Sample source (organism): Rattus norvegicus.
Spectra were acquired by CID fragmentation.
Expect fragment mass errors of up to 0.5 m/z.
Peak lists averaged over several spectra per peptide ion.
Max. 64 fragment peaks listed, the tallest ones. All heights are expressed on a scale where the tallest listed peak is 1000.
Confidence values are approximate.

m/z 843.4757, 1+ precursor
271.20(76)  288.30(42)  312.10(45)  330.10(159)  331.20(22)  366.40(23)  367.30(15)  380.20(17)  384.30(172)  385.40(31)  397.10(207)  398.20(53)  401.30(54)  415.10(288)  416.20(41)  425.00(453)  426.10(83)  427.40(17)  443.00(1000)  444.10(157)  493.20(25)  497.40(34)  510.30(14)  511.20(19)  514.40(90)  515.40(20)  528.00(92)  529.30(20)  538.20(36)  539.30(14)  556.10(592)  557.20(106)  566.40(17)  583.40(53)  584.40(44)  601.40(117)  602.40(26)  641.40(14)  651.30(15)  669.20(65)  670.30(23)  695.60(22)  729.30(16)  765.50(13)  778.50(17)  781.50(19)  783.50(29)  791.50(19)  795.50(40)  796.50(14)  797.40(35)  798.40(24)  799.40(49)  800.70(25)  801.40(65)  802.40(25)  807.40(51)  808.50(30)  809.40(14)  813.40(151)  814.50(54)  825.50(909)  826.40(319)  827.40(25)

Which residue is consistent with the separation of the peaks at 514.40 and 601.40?
Spacing 87.00 -> serine (S), residue mass 87.03.

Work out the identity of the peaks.
514.40 = y4, 601.40 = y5 +S, 330.10 = b3 +Q(-17.03)MS, 443.00 = b4 +L, 556.10 = b5 +L, 384.30 = y3-NH3, 415.10 = a4, 825.50 = p-H2O, 385.40 = y3-NH3 M+1, 444.10 = b4 M+1, 515.40 = y4 M+1, 557.20 = b5 M+1, 602.40 = y5 M+1

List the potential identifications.
#1 Q(-17.03)MSLLLR 0.99